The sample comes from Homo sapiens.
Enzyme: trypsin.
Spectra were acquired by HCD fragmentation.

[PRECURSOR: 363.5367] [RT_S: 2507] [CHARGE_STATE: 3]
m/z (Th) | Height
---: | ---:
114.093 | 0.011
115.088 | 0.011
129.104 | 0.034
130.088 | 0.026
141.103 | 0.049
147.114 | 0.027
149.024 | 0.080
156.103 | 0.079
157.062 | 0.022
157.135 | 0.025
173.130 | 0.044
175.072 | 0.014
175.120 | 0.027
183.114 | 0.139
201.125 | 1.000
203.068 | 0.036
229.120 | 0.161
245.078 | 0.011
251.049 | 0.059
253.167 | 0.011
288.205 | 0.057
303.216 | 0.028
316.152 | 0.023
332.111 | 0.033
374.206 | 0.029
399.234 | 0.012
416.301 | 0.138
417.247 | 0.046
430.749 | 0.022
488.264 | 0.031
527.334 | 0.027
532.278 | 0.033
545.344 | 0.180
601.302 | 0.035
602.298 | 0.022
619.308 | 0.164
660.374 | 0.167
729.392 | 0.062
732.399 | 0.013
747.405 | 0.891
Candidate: LDISDELRK 99%
Chemical formula: C46H81N13O17 | Calculated mass: 1087.5873 Da | Error: +0.9 ppm | Matched intensity: 76% | Cleavages seen: 8 of 8 | Protein: Retinoblastoma-like protein 2 (RBL2, Q08999) | Location: 858-866 | Measured neutral mass: 1087.588 Da | Order taken from the database: none
Identified fragments: 129.104 y1-H2O, 130.088 y1-NH3, 147.114 y1, 175.072 int(SD-CO), 201.125 a2, 203.068 int(SD), 229.120 b2, 245.078 int(DE), 303.216 y2, 316.152 int(DIS), 332.111 int(SDE), 374.206 y6++, 416.301 y3, 430.749 y7++, 488.264 y8++, 527.334 y4-H2O, 545.344 y4, 660.374 y5, 729.392 y6-H2O, 747.405 y6